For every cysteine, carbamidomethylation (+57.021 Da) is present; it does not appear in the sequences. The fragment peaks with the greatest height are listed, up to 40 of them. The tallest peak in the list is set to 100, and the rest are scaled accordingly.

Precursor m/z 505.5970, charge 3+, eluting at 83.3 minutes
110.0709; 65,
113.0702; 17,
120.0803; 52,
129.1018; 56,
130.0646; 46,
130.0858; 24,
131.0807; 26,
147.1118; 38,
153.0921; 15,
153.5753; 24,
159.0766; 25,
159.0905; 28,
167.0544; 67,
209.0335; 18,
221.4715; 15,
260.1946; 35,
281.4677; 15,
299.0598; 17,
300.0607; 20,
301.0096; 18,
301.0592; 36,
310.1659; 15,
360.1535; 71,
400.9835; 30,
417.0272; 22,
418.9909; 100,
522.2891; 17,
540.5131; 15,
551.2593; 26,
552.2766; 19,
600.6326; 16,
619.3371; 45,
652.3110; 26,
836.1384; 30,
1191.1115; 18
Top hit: TGAWHVMLPFDLK (99%)
Modifications: none | Formula: C72H107N17O17S | Calculated mass: 1513.7752 Da | Precursor mass error: -3.9 ppm | Backbone bonds with an ion: 6 of 12 | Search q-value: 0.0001 | Taxon: Nitrospira moscoviensis | Precursor neutral mass: 1513.769 Da
Matched peaks: 110.0709 immonium H, 120.0803 immonium F, 129.1018 y1-H2O, 130.0858 y1-NH3, 131.0807 a2, 147.1118 y1, 159.0766 b2, 159.0905 immonium W, 260.1946 y2, 360.1535 int(PFD), 522.2891 y4, 619.3371 y5, 652.3110 b6

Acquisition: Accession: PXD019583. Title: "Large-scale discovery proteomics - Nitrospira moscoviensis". Sampled organism(s): Nitrospira moscoviensis. Experimental condition: run type: fraction series; strain: M-1; genome: NZ_CP011801.1; material: cells; medium: NOB mineral salts medium with nitrite; setting: membrane bioreactor, steady state; extract: soluble protein fraction, high pH reversed-phase fractionated; fraction: high pH fraction 7. Proteins were proteolysed with trypsin. For these measurements the instrument was Q Exactive.